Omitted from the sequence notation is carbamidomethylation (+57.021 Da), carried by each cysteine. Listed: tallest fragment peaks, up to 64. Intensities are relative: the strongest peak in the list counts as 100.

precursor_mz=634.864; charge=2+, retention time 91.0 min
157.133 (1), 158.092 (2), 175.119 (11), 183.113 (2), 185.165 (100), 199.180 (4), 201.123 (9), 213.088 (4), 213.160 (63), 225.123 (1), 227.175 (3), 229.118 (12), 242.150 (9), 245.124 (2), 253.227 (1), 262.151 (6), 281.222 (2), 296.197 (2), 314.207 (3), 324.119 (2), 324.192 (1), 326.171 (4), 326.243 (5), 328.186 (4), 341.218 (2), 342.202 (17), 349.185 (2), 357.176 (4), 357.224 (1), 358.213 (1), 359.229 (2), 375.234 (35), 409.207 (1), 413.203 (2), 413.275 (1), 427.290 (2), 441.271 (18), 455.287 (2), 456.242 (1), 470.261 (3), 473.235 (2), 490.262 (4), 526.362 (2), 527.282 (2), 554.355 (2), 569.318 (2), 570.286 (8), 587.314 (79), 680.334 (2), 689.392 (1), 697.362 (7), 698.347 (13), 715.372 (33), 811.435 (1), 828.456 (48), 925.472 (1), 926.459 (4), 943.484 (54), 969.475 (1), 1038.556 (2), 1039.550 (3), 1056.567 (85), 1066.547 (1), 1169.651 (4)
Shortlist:
- VILDIQPDLSR (secure, 99%)
Elemental formula: C56H97N15O18
Share of listed intensity explained: 95%
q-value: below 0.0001
Observed mass: 1267.713 Da
Stretches of unproven order: none
Assigned peaks:
157.133 1 none
158.092 2 y(1)-NH3
175.119 11 y(1)
183.113 2 int(LS-H2O)
185.165 100 a(2)
199.180 4 int(IL-CO)
201.123 9 int(LS)
213.088 4 int(PD)
213.160 63 b(2)
225.123 1 none
227.175 3 int(IL)
229.118 12 int(LD)
242.150 9 int(IQ)
245.124 2 y(2)-NH3
253.227 1 none
262.151 6 y(2)
281.222 2 none
296.197 2 none
314.207 3 none
324.119 2 none
324.192 1 none
326.171 4 int(PDL)
326.243 5 b(3)
328.186 4 none
341.218 2 none
342.202 17 int(ILD)
349.185 2 y(6)-H2O 2+
357.176 4 int(DIQ)
357.224 1 y(3)-H2O
358.213 1 none
359.229 2 none
375.234 35 y(3)
409.207 1 none
413.203 2 int(PDLS)
413.275 1 a(4)
427.290 2 none
441.271 18 b(4)
455.287 2 int(ILDI)
456.242 1 none
470.261 3 int(LDIQ)
473.235 2 y(4)-NH3
490.262 4 y(4)
526.362 2 a(5)
527.282 2 none
554.355 2 b(5)
569.318 2 none
570.286 8 y(5)-NH3
587.314 79 y(5)
680.334 2 none
689.392 1 none
697.362 7 y(6)-H2O
698.347 13 y(6)-NH3
715.372 33 y(6)
811.435 1 y(7)-NH3
828.456 48 y(7)
925.472 1 y(8)-H2O
926.459 4 y(8)-NH3
943.484 54 y(8)
969.475 1 none
1038.556 2 y(9)-H2O
1039.550 3 y(9)-NH3
1056.567 85 y(9)
1066.547 1 none
1169.651 4 y(10)

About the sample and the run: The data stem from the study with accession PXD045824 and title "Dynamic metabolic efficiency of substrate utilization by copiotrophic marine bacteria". The study covers Alteromonas macleodii and Ruegeria pomeroyi DSS-3. Recorded for this sample: strain: DSS-3; material: cells; medium: glucose + acetate. The digestion used trypsin. Mass spectrometer used: Orbitrap Fusion.